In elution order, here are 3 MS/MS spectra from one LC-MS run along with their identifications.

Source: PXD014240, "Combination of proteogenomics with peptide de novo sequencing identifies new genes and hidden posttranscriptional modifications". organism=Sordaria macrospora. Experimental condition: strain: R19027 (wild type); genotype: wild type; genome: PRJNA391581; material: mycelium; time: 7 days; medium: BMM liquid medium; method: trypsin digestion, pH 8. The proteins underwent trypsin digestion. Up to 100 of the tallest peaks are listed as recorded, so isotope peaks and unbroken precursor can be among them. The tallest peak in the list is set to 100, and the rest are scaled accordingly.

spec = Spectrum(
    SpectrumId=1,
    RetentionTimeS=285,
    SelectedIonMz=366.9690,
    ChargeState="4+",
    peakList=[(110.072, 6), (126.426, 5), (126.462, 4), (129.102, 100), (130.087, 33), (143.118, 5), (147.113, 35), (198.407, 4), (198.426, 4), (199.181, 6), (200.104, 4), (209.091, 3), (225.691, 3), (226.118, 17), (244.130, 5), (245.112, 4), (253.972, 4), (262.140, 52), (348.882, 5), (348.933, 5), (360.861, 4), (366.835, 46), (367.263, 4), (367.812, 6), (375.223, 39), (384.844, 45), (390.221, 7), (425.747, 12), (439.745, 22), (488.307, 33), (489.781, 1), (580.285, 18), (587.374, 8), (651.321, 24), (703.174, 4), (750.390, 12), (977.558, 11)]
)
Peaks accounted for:
m/z 110.07: imm(H)
m/z 129.10: y1-H2O
m/z 130.09: y1-NH3
m/z 147.11: y1
m/z 200.10: internal AQ
m/z 244.13: y2-H2O
m/z 245.11: y2-NH3
m/z 262.14: y2
m/z 375.22: y3
m/z 439.75: b8^2
m/z 488.31: y4
m/z 587.37: y5
m/z 977.56: b9
Top candidate: VKDKAQHAVILDK
Est. probability: 0.90
Other possibilities: none
Molecular formula: C65H113N19O19; Calculated mass: 1463.8460 Da; Precursor error: +0.6 ppm; Explained intensity: 59%; Bond coverage: 5 of 12; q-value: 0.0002; From protein: 40S ribosomal protein S25 (SMACR_08177, A0A8S8ZLJ5); Location: 20-32

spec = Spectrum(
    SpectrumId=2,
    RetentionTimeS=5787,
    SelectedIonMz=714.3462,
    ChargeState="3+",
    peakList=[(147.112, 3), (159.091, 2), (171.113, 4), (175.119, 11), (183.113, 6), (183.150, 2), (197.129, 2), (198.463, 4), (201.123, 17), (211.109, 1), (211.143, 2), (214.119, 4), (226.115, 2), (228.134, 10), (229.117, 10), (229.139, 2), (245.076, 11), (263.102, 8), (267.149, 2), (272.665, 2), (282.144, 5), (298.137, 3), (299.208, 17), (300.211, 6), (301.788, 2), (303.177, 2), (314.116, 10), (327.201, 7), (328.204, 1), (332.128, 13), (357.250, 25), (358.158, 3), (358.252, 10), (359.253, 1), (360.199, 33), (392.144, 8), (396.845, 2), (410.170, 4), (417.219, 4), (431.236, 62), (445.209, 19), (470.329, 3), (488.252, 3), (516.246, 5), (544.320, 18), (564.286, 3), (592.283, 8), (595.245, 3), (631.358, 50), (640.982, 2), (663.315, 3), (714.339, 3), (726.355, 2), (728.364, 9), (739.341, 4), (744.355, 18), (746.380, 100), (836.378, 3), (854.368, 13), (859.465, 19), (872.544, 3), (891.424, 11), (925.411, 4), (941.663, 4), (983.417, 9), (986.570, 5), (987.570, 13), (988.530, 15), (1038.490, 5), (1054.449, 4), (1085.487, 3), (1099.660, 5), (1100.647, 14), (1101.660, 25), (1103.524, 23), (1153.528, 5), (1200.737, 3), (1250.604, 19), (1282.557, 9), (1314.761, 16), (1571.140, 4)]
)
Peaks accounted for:
m/z 171.11: internal VA
m/z 175.12: y1
m/z 201.12: a2
m/z 211.11: b2-H2O
m/z 229.12: b2
m/z 245.08: internal DE
m/z 263.10: internal FD
m/z 272.67: y5^2
m/z 282.14: b3-H2O
m/z 303.18: y2
m/z 314.12: internal PSM(ox)-H2O
m/z 332.13: internal PSM(ox)
m/z 358.16: internal DEI
m/z 360.20: y3
m/z 392.14: internal FDE
m/z 410.17: internal FFD
m/z 431.24: y4
m/z 445.21: internal PSM(ox)I
m/z 544.32: y5
m/z 592.28: internal PSM(ox)IF
m/z 631.36: y6
m/z 726.36: b7-H2O
m/z 728.36: y7-H2O
m/z 744.36: b7
m/z 746.38: y7
m/z 859.47: y8
m/z 891.42: b8
m/z 1038.49: b9
m/z 1103.52: y10
m/z 1153.53: b10
m/z 1250.60: y11
m/z 1282.56: b11
Top candidate: EVAPSM(ox)IFFDEIDSIAGQR
Est. probability: 0.99
Other possibilities: none
Molecular formula: C94H145N23O32S; Calculated mass: 2140.0147 Da; Precursor error: +1.0 ppm; Explained intensity: 64%; Bond coverage: 13 of 18; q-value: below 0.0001; From protein: AAA+ ATPase domain-containing protein (SMACR_00962, A0A8S8ZTB7); Location: 619-637

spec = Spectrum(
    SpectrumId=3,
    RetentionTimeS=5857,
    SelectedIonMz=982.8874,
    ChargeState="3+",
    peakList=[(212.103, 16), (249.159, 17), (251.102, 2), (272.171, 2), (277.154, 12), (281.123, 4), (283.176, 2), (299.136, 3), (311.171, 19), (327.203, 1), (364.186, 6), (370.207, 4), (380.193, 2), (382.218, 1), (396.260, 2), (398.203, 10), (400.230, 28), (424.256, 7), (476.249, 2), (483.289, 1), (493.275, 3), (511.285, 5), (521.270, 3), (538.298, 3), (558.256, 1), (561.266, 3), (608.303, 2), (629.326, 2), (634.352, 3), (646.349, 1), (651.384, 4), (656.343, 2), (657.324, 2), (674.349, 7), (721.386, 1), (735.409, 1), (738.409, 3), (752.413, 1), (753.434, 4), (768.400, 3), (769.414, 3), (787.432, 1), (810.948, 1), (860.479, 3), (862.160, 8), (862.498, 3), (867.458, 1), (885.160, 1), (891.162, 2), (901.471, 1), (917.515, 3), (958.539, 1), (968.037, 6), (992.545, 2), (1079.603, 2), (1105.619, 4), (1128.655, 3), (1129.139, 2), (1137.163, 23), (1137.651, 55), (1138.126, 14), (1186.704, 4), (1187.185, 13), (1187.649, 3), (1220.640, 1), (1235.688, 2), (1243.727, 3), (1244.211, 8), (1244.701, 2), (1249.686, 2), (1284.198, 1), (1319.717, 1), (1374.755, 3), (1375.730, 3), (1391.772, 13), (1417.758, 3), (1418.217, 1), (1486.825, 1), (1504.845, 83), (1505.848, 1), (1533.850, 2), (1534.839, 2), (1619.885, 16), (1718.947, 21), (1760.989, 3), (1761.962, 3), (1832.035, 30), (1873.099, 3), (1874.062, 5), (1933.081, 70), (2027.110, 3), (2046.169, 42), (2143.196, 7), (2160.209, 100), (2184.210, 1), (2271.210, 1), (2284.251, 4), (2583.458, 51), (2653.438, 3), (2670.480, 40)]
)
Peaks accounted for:
m/z 212.10: internal PN
m/z 249.16: a2
m/z 251.10: internal YS
m/z 272.17: y2
m/z 277.15: b2
m/z 281.12: internal SPN-H2O
m/z 299.14: internal SPN
m/z 311.17: internal PNV
m/z 327.20: internal NVL
m/z 364.19: b3
m/z 382.22: y3-H2O
m/z 398.20: internal SPNV
m/z 400.23: y3
m/z 424.26: internal PNVL
m/z 538.30: internal PNVLN
m/z 558.26: b5-NH3
m/z 651.38: internal PNVLNL
m/z 656.34: b6-H2O
m/z 657.32: b6-NH3
m/z 674.35: b6
m/z 768.40: y7
m/z 787.43: b7
m/z 901.47: b8
m/z 958.54: y18-NH3^2
m/z 1374.76: y13-NH3
m/z 1391.77: y13
m/z 1504.85: y14
m/z 1505.85: y14 isotope
m/z 1619.89: y15
m/z 1718.95: y16
m/z 1832.04: y17
m/z 1933.08: y18
m/z 2046.17: y19
m/z 2143.20: y20-NH3
m/z 2160.21: y20
m/z 2583.46: y24
m/z 2670.48: y25
Top candidate: IYSPNVLNLTLVDLPGLTRVPVGDQPR
Est. probability: 0.99
Other possibilities: none
Molecular formula: C133H220N36O39; Calculated mass: 2945.6338 Da; Precursor error: +2.2 ppm; Explained intensity: 71%; Bond coverage: 14 of 26; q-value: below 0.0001; From protein: Vacuolar protein sorting-associated protein 1 (SMACR_04485, A0A8S8ZX08); Location: 156-182